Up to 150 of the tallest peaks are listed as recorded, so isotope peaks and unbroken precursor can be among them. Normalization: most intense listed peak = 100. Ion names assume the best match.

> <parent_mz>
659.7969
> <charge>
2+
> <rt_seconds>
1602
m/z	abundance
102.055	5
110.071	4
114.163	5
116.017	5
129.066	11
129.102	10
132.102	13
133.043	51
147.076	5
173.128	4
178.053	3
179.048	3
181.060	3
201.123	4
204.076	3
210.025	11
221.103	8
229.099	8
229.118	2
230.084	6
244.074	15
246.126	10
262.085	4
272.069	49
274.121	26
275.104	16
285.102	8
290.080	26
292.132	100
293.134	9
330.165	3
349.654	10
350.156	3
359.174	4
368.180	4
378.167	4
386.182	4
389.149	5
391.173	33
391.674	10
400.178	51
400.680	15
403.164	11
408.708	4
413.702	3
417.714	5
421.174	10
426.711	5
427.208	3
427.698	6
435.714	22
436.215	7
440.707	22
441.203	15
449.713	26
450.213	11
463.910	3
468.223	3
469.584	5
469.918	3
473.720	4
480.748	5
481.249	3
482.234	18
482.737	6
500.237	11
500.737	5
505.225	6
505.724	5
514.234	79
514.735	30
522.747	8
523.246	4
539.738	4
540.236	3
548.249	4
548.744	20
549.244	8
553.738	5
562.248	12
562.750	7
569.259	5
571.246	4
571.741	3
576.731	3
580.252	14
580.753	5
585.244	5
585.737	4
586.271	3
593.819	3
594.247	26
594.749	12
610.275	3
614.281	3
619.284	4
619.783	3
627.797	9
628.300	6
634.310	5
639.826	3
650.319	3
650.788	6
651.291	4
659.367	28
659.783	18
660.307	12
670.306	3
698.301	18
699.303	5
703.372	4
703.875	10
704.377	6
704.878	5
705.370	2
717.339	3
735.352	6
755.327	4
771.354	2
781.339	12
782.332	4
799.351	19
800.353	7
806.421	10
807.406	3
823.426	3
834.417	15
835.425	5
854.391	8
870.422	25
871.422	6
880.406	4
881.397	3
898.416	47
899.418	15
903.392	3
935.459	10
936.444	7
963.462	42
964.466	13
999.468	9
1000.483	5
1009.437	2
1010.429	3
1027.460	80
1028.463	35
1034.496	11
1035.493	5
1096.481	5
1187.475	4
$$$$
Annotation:
132.102 y1
292.132 y2
421.174 y3
1034.496 y8
586.271 y9++
285.102 b2
441.203 b3
569.259 b4
698.301 b5
349.654 b5++
799.351 b6
400.178 b6++
898.416 b7
449.713 b7++
1027.460 b8
514.234 b8++
594.247 b9++
274.121 y2-H2O
403.164 y3-H2O
221.103 b2-CH4SO
735.352 b6-CH4SO
781.339 b6-H2O
782.332 b6-NH3
391.173 b6-H2O++
834.417 b7-CH4SO
880.406 b7-H2O
881.397 b7-NH3
440.707 b7-H2O++
963.462 b8-CH4SO
1010.429 b8-NH3
505.225 b8-H2O++
585.244 b9-H2O++
585.737 b9-NH3++
670.306 a5
771.354 a6
870.422 a7
999.468 a8
627.797 parent-CH4SO++
650.788 parent-H2O++
173.128 internal TV-CO
201.123 internal TV
229.118 internal VE
262.085 internal EC[+57.0215]-CO
272.069 internal EC[+57.0215]-H2O
290.080 internal EC[+57.0215]
330.165 internal ETV
389.149 internal VEC[+57.0215]
102.055 E immonium
110.071 H immonium
133.043 C(cam) immonium
293.134 y2 13C
350.156 b5++ 13C
391.674 b6-H2O++ 13C
400.680 b6++ 13C
450.213 b7++ 13C
505.724 b8-H2O++ 13C
514.735 b8++ 13C
594.749 b9++ 13C
628.300 parent-CH4SO++ 13C
651.291 parent-H2O++ 13C
699.303 b5 13C
800.353 b6 13C
835.425 b7-CH4SO 13C
871.422 a7 13C
899.418 b7 13C
964.466 b8-CH4SO 13C
1028.463 b8 13C
1035.493 y8 13C
Peptide: M[+15.9949]HRQETVEC[+57.0215]L
Match probability: 0.98
Other contenders: none in contention
PTMs: oxidation on M1 and carbamidomethylation on C9 | Theoretical neutral mass: 1317.5806 Da | Cleavages seen: 9 of 9 | Cleavage: one end was not made by the enzyme | Order taken from the database: none

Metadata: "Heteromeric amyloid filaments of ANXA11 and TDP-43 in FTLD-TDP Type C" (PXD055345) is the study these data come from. Sample organism: Homo sapiens. Proteolysis: chymotrypsin. Recorded with HCD fragmentation (instrument: Q Exactive Plus).